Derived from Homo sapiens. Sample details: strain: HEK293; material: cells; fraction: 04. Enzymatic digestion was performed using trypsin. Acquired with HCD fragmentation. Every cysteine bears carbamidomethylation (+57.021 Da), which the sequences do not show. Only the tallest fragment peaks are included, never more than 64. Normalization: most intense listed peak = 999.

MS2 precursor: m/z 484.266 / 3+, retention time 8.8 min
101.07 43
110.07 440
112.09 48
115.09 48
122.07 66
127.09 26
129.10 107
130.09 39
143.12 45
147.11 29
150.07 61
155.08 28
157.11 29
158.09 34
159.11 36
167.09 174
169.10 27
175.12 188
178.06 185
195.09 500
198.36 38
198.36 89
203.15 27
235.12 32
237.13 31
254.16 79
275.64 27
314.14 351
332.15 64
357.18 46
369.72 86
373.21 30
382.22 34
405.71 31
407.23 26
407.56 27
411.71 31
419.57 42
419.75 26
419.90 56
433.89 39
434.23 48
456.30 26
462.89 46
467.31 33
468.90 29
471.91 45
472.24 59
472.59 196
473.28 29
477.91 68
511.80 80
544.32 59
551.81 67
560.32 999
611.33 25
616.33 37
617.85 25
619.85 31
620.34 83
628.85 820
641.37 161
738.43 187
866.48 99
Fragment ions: 101.07 Imm-Q; 110.07 Imm-H; 112.09 Imm-R-NH3; 157.11 y1-H2O+; 158.09 y1-NH3+; 167.09 a2+; 169.10 int PA; 175.12 y1+; 195.09 b2+; 235.12 int HP; 254.16 int PR; 314.14 b3-H2O+; 332.15 b3+; 357.18 b6++; 369.72 y7++; 382.22 int PRQ; 405.71 b7++; 419.57 y11+++; 419.90 y11+++ 13C; 473.28 y4+; 511.80 y9++; 544.32 y5+; 551.81 y10-NH3++; 560.32 y10++; 620.34 y11-NH3++; 628.85 y11++; 641.37 y6+; 738.43 y7+; 866.48 y8+
Best hit: GHHPRQPPAQGLR - 0.99
Calculated mass: 1449.7702 Da; Backbone bonds with an ion: 9 of 12; From protein: Reduced folate transporter (SLC19A1, P41440); Protein's organism: Homo sapiens; Precursor neutral mass: 1449.776 Da; Order taken from the database: G1-H2, Q10-L12